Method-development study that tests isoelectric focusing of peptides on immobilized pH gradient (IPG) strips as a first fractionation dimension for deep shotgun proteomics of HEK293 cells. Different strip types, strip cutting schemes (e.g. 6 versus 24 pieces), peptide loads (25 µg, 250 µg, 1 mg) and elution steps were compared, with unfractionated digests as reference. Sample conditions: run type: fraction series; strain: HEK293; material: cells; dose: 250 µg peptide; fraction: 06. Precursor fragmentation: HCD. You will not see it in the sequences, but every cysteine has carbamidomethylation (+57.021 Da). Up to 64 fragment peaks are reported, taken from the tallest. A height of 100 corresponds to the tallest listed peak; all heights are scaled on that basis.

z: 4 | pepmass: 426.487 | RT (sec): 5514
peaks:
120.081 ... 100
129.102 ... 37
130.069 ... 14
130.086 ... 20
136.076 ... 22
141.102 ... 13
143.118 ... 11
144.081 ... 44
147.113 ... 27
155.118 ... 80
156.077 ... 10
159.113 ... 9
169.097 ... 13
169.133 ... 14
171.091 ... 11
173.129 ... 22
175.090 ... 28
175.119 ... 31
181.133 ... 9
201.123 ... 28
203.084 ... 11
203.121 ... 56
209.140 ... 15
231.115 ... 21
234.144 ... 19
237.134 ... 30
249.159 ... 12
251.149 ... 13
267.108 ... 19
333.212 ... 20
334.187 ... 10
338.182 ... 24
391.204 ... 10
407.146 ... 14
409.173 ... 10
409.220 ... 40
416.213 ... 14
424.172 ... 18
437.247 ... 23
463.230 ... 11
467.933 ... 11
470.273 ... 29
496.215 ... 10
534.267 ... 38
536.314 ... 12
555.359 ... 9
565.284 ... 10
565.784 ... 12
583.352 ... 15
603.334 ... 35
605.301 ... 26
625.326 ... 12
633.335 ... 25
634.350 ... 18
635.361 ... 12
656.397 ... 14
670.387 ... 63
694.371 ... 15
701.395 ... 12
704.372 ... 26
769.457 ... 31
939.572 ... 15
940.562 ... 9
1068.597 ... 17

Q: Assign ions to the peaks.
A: y1 at 147.113; y2 at 234.144; y3 at 333.212; y4 at 470.273; y5 at 583.352; y6 at 670.387; y7 at 769.457; y10 at 1068.597; y11^2+ at 603.334; y13^2+ at 701.395; y13^3+ at 467.933; b2 at 231.115; y1-18 at 129.102; y1-17 at 130.086; a2 at 203.121; int PVH at 334.187; int SLH at 338.182; int VSLH at 437.247; int PVHE at 463.230; int PVHEA at 534.267; int PVHEAV at 633.335

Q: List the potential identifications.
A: VMAPVHEAVVSLHVSK
Match confidence: 99%

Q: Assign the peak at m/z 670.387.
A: It is y6 at m/z 670.387: the last 6 residues (SLHVSK), charge 1+.

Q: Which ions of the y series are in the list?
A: y1, y2, y3, y4, y5, y6, y7, y10, y11 and y13.

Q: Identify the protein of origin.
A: THO complex subunit 2 (THOC2, Q8NI27), residues 856 to 871.

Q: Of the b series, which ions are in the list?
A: b2.